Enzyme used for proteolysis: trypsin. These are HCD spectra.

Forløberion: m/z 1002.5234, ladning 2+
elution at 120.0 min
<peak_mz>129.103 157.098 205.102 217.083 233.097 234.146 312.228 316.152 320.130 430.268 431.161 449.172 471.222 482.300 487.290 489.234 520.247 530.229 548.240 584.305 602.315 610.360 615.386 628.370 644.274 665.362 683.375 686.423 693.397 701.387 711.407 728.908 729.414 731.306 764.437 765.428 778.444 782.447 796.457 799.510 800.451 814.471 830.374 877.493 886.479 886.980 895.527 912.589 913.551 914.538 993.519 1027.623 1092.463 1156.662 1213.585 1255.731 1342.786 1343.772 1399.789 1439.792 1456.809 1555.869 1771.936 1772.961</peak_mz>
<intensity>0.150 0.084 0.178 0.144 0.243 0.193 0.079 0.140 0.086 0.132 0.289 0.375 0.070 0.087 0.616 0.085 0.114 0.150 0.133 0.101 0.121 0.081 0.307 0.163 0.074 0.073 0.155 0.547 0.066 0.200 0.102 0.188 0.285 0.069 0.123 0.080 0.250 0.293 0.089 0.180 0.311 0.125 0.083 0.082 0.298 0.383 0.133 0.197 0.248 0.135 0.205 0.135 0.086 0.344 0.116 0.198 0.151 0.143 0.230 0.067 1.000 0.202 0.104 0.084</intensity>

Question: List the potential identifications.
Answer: TMSEVGGSVEDLIAKGPVSK (almost certain)

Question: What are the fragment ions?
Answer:
1456.809: y15
487.290: y5
686.423: y7
886.980: y18 2+ 13C
449.172: b4
1156.662: y11
615.386: y6
886.479: y18 2+
431.161: b4-H2O
729.414: y15 2+ 13C
778.444: y16 2+
233.097: b2
1399.789: y14
993.519: precursor-H2O 2+
1555.869: y16
1255.731: y12
912.589: y9
234.146: y2
728.908: y15 2+
799.510: y8
205.102: a2
628.370: y12 2+
129.103: y1-H2O
530.229: b5-H2O
217.083: int(SE)
316.152: int(SEV)
1027.623: y10
548.240: b5
430.268: y4
520.247: a5
320.130: b3
1092.463: b11
157.098: int(VG)
830.374: b9-H2O
644.274: b7-H2O
731.306: b8-H2O
1439.792: y15-NH3

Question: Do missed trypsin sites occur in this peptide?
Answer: The number of missed sites is 1: after K15.

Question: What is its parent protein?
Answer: Cathepsin D (CTSD, P07339), residues 35 to 54.